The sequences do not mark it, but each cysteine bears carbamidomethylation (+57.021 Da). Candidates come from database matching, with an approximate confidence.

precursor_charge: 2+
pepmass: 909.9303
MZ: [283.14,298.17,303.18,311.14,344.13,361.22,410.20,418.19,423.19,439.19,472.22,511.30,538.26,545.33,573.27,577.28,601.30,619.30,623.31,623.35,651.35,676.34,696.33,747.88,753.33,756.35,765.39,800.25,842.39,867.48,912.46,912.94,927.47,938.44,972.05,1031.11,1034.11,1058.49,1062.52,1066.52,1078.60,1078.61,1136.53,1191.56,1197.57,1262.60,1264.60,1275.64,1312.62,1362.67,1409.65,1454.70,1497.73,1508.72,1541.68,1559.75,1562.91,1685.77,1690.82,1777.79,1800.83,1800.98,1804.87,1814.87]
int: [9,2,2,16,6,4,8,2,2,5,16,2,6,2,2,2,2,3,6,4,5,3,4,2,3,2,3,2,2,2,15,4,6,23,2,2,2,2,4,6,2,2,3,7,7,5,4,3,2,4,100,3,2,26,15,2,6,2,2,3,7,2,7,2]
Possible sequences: {"FYVPDMKPSMFDVSR": "near certain"}
Mods: none; Calculated monoisotopic mass: 1817.8481 Da; Mass error: -1.1 ppm; Explained intensity: 57%; Backbone bonds with an ion: 8 of 14; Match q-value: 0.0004; Protein match: Heat shock protein 75 kDa, mitochondrial (TRAP1, Q12931); Position in protein: 343-357; Taxon: Homo sapiens; Precursor neutral mass: 1817.846 Da
Peaks accounted for: 1409.65 y12, 1508.72 y13, 938.44 y8, 472.22 int PDMK, 311.14 b2, 283.14 a2, 410.20 b3, 1197.57 y10, 344.13 int PDM, 1066.52 y9, 623.31 y5, 361.22 y3, 696.33 y12-H2O 2+, 753.33 b6, 1312.62 y11

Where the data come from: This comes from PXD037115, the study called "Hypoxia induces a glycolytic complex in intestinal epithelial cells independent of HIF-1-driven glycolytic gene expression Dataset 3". Taxonomy: Homo sapiens. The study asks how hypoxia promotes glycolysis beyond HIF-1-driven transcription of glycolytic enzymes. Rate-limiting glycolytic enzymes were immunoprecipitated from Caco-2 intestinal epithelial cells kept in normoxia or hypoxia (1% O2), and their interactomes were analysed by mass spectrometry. Recorded for this sample: strain: Caco-2; material: cells. Proteolysis was carried out with trypsin. Measured on Q Exactive. Fragment m/z values are singly charged equivalents where a charge could be assigned, and as recorded otherwise.